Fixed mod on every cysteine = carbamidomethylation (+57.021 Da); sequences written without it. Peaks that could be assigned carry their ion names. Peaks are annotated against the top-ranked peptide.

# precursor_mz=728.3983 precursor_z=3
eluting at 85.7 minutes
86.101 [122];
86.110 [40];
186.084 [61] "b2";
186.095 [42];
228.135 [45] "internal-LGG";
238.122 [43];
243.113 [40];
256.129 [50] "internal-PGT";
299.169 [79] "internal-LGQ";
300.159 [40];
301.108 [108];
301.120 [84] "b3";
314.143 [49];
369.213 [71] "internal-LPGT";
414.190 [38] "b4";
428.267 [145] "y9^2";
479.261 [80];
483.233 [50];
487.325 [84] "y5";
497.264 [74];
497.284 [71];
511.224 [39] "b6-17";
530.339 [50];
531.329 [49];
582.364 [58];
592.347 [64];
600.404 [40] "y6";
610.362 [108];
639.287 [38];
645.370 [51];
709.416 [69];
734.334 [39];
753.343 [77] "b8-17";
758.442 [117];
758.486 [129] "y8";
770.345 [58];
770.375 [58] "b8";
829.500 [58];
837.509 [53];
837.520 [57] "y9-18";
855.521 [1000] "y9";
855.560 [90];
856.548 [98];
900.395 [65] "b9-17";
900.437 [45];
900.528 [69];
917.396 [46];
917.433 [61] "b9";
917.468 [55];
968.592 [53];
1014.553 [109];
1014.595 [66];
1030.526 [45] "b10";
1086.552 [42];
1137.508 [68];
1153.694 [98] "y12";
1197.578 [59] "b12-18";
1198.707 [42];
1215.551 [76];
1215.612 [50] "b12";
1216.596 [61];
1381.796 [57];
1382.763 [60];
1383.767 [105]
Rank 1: ANDLGGLEFLGQLPGTLGALVK
Confidence in the match: near certain, 99%
Formula: C99H163N25O30
Bonds covered: 11 of 21
Order taken from the database: A1-N2, G5-E8, G11-Q12, G15-T16, G18-K22

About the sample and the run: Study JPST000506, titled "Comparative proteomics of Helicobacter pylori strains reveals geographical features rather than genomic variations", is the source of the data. Sample details: organism: Helicobacter pylori. The protease here was trypsin.